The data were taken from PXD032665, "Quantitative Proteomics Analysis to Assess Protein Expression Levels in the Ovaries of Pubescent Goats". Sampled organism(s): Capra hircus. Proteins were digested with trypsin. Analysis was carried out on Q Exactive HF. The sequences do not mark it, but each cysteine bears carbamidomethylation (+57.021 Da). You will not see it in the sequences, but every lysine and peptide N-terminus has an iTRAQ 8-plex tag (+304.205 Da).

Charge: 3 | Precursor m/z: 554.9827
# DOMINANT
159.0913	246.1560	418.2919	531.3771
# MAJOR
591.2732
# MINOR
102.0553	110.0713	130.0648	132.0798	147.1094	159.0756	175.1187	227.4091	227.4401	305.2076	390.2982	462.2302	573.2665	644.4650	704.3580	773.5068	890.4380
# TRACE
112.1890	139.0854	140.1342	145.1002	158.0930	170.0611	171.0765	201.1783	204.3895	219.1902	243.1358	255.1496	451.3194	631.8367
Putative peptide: ILIEWLETDAR, secure, 99%
Precursor error: -2.0 ppm
Explained intensity: 73%
From protein: Bifunctional epoxide hydrolase 2 (EPHX2, A0A452DU05)
Neutral mass: 1661.926 Da
Annotated peaks:
102.0553 imm(E)
158.0930 y1-NH3
159.0913 imm(W)
175.1187 y1
243.1358 int IE
246.1560 y2
390.2982 a1
418.2919 b1
462.2302 y4
531.3771 b2
573.2665 y5-H2O
591.2732 y5
644.4650 b3
704.3580 y6
773.5068 b4
890.4380 y7